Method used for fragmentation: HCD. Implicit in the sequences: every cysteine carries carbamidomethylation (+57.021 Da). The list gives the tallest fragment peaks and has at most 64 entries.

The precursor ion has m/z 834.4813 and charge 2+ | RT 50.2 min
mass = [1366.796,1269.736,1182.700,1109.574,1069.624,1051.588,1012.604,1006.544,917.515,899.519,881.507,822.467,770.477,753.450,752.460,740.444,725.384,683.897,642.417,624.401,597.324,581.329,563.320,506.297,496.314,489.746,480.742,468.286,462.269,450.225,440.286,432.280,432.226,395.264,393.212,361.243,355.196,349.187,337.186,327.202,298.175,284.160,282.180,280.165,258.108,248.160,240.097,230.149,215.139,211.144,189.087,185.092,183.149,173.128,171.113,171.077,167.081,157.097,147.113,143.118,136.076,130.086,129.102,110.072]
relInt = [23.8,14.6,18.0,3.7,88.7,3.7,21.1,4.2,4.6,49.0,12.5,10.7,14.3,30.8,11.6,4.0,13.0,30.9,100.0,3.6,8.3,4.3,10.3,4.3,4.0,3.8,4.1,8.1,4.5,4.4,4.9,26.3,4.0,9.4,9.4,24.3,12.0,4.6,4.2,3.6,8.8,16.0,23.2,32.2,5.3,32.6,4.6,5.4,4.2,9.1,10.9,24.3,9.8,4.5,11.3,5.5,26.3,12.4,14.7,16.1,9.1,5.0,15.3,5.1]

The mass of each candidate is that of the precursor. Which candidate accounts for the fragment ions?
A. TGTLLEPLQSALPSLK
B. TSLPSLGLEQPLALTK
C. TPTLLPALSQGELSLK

B: TSLPSLGLEQPLALTK. For the b and y ions, the match counts are 1 for A, 15 for B and 1 for C.

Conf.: 0.99
Annotation:
147.113: y1 +K
248.160: y2 +T
361.243: y3 +L
432.280: y4 +A
642.417: y6 +PL
770.477: y7 +Q
899.519: y8 +E
1012.604: y9 +L
1069.624: y10 +G
1182.700: y11 +L
1269.736: y12 +S
1366.796: y13 +P
683.897: y13^2
740.444: y14^2 +L
189.087: b2 +TS
129.102: y1-H2O
130.086: y1-NH3
230.149: y2-H2O
624.401: y6-H2O
752.460: y7-H2O
753.450: y7-NH3
881.507: y8-H2O
171.077: b2-H2O
284.160: b3-H2O
581.329: b6-H2O
143.118: internal-LG-CO
157.097: internal-PS-CO
167.081: internal-PS-H2O
171.113: internal-LG
183.149: internal-LP-CO
185.092: internal-PS
211.144: internal-LP
215.139: internal-LT
240.097: internal-EQ-H2O
258.108: internal-EQ
280.165: internal-SLP-H2O
282.180: internal-PLA
298.175: internal-SLP
355.196: internal-PSLG
395.264: internal-PLAL
496.314: internal-PLALT
597.324: internal-PSLGLE